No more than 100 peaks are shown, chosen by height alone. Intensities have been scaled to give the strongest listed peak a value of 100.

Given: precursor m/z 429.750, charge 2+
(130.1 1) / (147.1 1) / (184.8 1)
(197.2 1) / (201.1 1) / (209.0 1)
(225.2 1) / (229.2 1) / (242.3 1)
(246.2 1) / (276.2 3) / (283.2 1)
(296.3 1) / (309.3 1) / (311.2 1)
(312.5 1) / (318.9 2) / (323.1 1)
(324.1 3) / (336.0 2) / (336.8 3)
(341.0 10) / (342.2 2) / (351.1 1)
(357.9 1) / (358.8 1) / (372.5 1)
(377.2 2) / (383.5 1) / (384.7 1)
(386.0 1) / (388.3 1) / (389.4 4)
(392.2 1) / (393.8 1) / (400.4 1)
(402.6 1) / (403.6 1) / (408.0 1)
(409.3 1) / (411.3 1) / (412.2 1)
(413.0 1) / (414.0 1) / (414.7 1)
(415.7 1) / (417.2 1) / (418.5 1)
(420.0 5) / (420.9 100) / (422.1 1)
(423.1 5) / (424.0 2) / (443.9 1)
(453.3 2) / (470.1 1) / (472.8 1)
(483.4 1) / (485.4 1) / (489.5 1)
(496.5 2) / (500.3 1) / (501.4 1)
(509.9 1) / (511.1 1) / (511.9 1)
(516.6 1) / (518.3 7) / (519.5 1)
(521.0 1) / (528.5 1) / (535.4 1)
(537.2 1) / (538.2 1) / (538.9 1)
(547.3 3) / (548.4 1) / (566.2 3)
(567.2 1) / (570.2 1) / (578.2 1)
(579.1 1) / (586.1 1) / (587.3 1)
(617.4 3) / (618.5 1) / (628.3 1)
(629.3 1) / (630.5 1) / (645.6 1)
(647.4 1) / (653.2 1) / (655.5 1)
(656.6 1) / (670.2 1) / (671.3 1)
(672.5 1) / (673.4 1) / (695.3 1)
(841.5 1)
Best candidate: QLVEIEK
Match probability: 85%
Mods: none | Chemical formula: C38H67N9O13 | Order not shown by the fragments: Q1-L2, E6-K7
Peak labels:
* 420.9 = precursor-H2O 2+
* 341.0 = b3
* 518.3 = y4
* 389.4 = y3
* 617.4 = y5
* 324.1 = b3-NH3
* 276.2 = y2
* 566.2 = b5-NH3
* 618.5 = y5 iso1
* 567.2 = b5-NH3 iso1
* 519.5 = y4 iso1

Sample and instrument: Sample from Homo sapiens. Experimental condition: strain: BT474; material: isolated integrin-associated adhesion complexes. Data acquired on LTQ FT. The fragment scans are low resolution (about ±0.5 m/z).